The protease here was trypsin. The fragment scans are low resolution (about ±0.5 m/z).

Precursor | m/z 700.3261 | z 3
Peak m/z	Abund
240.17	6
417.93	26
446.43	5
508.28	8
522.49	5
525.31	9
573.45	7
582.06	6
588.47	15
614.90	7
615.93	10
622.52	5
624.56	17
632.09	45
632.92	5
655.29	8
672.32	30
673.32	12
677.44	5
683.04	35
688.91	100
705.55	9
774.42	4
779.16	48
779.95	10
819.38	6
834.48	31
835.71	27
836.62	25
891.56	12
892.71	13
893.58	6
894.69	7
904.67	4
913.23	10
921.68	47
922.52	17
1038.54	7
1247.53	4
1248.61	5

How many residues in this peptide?
18 residues in total.

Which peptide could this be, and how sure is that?
EQGNNFFSHFGPDTNLFK (0.99)

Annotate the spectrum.
622.52 -> y5 | 834.48 -> y7 | 417.93 -> y7^2+ | 891.56 -> y8 | 446.43 -> y8^2+ | 1038.54 -> y9 | 588.47 -> y10^2+ | 632.09 -> y11^2+ | 705.55 -> y12^2+ | 779.16 -> y13^2+ | 892.71 -> y15^2+ | 921.68 -> y16^2+ | 614.90 -> y16^3+ | 240.17 -> b2-H2O | 525.31 -> b5-H2O | 672.32 -> b6-H2O | 819.38 -> b7-H2O | 1247.53 -> b11-H2O | 1248.61 -> b11-NH3 | 624.56 -> b11-H2O^2+ | 673.32 -> b6-H2O isotope

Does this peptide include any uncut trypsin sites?
Count: 0.

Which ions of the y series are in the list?
y5, y7, y8, y9, y10, y11, y12, y13, y15 and y16.

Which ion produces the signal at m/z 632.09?
It is y11^2+ at m/z 632.09: the last 11 residues (SHFGPDTNLFK), charge 2+.